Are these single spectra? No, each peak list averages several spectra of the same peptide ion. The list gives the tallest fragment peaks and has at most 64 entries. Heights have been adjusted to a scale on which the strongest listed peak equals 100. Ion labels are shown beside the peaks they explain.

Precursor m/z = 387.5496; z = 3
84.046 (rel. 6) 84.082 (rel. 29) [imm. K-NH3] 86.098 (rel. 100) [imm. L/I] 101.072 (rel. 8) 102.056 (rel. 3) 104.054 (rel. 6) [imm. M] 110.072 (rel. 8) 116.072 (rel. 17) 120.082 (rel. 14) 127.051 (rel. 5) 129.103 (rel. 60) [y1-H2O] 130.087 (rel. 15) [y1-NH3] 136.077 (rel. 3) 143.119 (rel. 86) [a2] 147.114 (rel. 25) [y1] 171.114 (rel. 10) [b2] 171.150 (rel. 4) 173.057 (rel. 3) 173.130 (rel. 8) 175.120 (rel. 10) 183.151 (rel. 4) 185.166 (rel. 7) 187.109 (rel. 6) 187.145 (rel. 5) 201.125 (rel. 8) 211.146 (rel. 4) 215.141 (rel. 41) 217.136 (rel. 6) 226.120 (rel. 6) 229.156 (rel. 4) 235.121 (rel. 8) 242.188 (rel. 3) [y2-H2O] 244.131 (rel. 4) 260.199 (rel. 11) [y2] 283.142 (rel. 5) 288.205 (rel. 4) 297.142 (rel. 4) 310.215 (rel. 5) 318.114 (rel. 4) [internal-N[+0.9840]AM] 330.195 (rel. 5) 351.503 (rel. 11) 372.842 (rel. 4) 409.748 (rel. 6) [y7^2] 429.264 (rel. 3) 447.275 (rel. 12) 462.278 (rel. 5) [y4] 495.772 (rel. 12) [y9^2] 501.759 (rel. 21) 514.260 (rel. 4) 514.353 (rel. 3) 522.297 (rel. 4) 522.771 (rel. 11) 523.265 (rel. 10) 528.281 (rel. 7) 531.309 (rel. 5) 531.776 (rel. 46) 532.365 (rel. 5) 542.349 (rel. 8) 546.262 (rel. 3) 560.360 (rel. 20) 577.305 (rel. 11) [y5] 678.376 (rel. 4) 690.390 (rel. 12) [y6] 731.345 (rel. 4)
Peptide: GIGDKIN[+0.9840]AMLK [99%]
Monoisotopic mass: 1159.6271 Da; Protein match: DNA-directed RNA polymerase subunit beta (rpoB, P0A8V2); Protein positions: 1123-1133; Order not shown by the fragments: G1-I2, G3-D4, A8-M9

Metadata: Species: Escherichia coli. The method of fragmentation was HCD.